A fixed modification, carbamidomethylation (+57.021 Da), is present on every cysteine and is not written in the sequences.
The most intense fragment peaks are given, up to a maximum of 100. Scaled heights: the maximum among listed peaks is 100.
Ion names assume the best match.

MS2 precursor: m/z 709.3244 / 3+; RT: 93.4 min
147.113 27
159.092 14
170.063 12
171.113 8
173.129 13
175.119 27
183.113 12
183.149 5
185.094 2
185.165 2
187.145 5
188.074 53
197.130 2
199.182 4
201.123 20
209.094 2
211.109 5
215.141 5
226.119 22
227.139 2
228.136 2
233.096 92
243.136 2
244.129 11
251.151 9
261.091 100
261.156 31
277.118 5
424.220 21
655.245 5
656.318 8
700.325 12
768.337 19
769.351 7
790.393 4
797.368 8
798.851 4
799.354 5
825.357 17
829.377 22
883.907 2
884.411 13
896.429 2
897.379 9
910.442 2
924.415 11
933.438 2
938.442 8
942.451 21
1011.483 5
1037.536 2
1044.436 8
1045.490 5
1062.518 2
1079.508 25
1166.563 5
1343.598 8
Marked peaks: y1+ = 147.113 | y2+ = 261.156 | y3+ = 424.220 | y5+ = 700.325 | y6+ = 829.377 | y7+ = 942.451 | y8+ = 1079.508 | y12++ = 798.851 | y14++ = 883.907 | y15++ = 933.438 | b2+ = 261.091 | y2-NH3+ = 244.129 | b15-H2O++ = 924.415 | a2+ = 233.096 | internal GI = 171.113 | internal IE-CO = 215.141 | internal IE = 243.136 | internal LH = 251.151 | internal EF = 277.118 | y12++ 13C = 799.354
ID: MEVGIEDCLHIEFEYNK [secure]
Formula: C93H140N22O31S2
Calculated mass: 2124.9496 Da
Precursor mass error: +0.8 ppm
Bond coverage: 10 of 16
Precursor neutral mass: 2124.951 Da
Residues the ladder does not order: M1-E2, G4-I5, E6-L9, F13-E14

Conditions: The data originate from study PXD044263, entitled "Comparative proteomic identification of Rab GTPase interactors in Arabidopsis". Biological source: Arabidopsis thaliana. Sample details: strain: Col-0; material: roots; treatment: naphthyl acetic acid; dose: 5 µM; time: 3 days after treatment (17 days growth); medium: 0.3x Murashige and Skoog, 1% sucrose, liquid; extract: anti-GFP co-immunoprecipitation of crosslinked microsomes. Proteins were proteolysed with trypsin. What were the spectra measured on? Q Exactive.